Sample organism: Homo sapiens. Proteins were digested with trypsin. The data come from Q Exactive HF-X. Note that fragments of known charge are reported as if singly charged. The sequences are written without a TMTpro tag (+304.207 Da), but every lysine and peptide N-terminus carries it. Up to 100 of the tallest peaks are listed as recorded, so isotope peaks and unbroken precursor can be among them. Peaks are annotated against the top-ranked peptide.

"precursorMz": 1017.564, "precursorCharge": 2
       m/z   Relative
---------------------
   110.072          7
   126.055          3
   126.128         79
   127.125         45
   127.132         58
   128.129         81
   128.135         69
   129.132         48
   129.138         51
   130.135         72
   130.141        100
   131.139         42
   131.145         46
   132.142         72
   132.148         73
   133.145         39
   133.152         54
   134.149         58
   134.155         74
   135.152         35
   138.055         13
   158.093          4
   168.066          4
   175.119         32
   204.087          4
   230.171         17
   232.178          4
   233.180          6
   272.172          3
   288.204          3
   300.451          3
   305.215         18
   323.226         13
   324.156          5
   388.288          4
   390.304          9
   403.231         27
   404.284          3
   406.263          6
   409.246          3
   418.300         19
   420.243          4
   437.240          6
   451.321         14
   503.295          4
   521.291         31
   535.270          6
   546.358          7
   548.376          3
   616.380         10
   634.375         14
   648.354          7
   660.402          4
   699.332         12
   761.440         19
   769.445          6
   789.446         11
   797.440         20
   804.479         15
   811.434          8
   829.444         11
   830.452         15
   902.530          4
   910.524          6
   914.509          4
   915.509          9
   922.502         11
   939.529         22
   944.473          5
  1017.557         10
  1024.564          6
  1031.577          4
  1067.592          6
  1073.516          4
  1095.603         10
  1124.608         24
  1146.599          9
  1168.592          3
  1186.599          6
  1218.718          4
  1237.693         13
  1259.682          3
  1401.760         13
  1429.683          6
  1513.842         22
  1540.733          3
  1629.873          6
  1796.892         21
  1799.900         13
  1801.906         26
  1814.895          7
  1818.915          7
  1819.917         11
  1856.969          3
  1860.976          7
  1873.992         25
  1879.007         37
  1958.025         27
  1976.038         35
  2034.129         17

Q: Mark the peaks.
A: [(175.119, "y1 +R"), (503.295, "y4 +LQS"), (616.380, "y5 +I"), (939.529, "y8 +PPE"), (1067.592, "y10 +GA"), (1124.608, "y11 +G"), (1237.693, "y12 +I"), (1513.842, "y14 +IY"), (406.263, "b1 +T"), (521.291, "b2 +D"), (634.375, "b3 +I"), (797.440, "b4 +Y"), (910.524, "b5 +I"), (1024.564, "b7 +GG"), (1095.603, "b8 +A"), (158.093, "y1-NH3"), (922.502, "y8-NH3"), (769.445, "a4"), (2034.129, "precursor"), (324.156, "int(PPE)"), (437.240, "int(PPEI)"), (305.215, "intact tag"), (126.128, "reporter ion"), (127.125, "reporter ion"), (127.132, "reporter ion"), (128.129, "reporter ion"), (128.135, "reporter ion"), (129.132, "reporter ion"), (129.138, "reporter ion"), (130.135, "reporter ion"), (130.141, "reporter ion"), (131.139, "reporter ion"), (131.145, "reporter ion"), (132.142, "reporter ion"), (132.148, "reporter ion"), (133.145, "reporter ion"), (133.152, "reporter ion"), (134.149, "reporter ion"), (134.155, "reporter ion"), (135.152, "reporter ion")]

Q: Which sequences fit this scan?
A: TDIYIGGAPPEILQSR - secure

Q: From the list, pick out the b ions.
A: b1, b2, b3, b4, b5, b7 and b8.

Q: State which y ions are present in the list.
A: y1, y4, y5, y8, y10, y11, y12 and y14.

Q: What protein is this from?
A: Laminin subunit alpha-4 (LAMA4, Q16363), residues 1171 to 1186.